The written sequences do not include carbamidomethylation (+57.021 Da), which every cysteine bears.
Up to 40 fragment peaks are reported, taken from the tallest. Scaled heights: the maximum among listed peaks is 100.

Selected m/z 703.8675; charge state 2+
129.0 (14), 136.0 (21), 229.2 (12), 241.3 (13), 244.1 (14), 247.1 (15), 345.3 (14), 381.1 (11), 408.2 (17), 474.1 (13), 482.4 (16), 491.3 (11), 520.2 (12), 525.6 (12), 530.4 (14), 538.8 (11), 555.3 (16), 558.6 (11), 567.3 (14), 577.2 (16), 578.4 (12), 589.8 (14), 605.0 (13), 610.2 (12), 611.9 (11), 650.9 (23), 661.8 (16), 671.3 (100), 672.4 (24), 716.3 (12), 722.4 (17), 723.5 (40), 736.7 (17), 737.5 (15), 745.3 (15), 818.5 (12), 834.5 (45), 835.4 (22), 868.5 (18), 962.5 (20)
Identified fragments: 671.3 -> y6+, 834.5 -> y7+, 672.4 -> y6+ iso1, 835.4 -> y7+ iso1, 136.0 -> Imm-Y, 962.5 -> y8+, 555.3 -> b5-H2O+, 244.1 -> y2-H2O+, 589.8 -> y10++, 229.2 -> b2+
Best hit: IDTDKYPQLASR
Confidence in the match: 90%
Mods: none
Theoretical neutral mass: 1405.7201 Da
Protein match: Thioredoxin (Tery_3437, Q10YZ4)
Protein positions: 56-67
Protein's organism: Trichodesmium erythraeum
Order taken from the database: I1-D2, T3-D4, P7-R12

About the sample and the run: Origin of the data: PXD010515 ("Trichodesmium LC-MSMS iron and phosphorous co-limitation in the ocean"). The sample was taken from Trichodesmium erythraeum IMS101. Protease used: trypsin. Note that the instrument was Orbitrap Fusion. Low-resolution MS/MS; allow 0.5 m/z on fragment masses.